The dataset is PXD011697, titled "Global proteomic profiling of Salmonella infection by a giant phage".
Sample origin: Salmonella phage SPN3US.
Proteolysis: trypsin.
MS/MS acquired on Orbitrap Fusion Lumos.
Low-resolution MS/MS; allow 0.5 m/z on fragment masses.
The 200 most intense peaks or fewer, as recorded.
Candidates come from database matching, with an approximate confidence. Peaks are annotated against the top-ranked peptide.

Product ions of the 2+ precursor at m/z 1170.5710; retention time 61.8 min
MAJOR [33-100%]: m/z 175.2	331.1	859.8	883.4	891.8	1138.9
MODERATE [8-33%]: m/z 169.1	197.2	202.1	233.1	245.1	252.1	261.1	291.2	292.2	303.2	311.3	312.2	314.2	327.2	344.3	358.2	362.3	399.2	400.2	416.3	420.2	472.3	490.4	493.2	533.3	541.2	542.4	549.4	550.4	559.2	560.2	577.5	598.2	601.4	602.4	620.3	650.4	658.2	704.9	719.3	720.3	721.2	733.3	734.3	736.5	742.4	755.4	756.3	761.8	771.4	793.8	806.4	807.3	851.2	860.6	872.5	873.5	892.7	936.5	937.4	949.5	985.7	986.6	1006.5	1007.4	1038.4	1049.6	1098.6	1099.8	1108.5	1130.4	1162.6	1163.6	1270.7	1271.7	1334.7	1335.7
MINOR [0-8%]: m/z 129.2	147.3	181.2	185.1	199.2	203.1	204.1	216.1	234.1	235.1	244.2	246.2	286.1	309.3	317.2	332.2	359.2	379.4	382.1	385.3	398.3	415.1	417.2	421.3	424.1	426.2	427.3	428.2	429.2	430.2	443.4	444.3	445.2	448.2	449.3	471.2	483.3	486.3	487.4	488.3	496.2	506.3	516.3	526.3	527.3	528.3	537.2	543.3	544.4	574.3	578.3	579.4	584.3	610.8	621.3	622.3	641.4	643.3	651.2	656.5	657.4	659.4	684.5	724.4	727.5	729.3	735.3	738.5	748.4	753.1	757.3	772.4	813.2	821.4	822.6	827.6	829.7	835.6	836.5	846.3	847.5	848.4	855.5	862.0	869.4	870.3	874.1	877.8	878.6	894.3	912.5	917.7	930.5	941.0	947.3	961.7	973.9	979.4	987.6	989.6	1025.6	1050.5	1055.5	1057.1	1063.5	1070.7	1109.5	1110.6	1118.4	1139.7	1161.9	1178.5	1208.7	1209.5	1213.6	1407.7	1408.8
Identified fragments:
  175.2 y1+
  185.1 b2-NH3+
  202.1 b2+
  286.1 y2-NH3+
  303.2 y2+ or a3+
  331.1 b3+
  398.3 y3-H2O+
  399.2 y3-NH3+
  416.3 y3+
  417.2 y3+ isotope
  426.2 b4-H2O+
  444.3 b4+
  526.3 y4-H2O+
  527.3 y4-NH3+
  541.2 b5-H2O+
  559.2 b5+
  560.2 b5+ isotope
  584.3 y5-NH3+
  601.4 y5+
  602.4 y5+ isotope
  736.5 y13++
  748.4 y6+
  755.4 b7+
  835.6 y7+
  869.4 b8+
  891.8 y16++
  936.5 y8+
  937.4 y8+ isotope
  1006.5 b9+
  1007.4 b9+ isotope
  1049.6 y9+
  1050.5 y9+ isotope
  1063.5 b10+
  1162.6 y10+
  1163.6 y10+ isotope
  1178.5 b11+
  1334.7 y12+
  1335.7 y12+ isotope
Call: SNELDPVNHGDLITSM(+15.99)GQLQR
Confidence: 0.99
Chemical formula: C96H158N30O36S; Calculated mass: 2339.1176 Da; Error: +4.2 ppm; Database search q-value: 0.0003; Observed mass: 2339.127 Da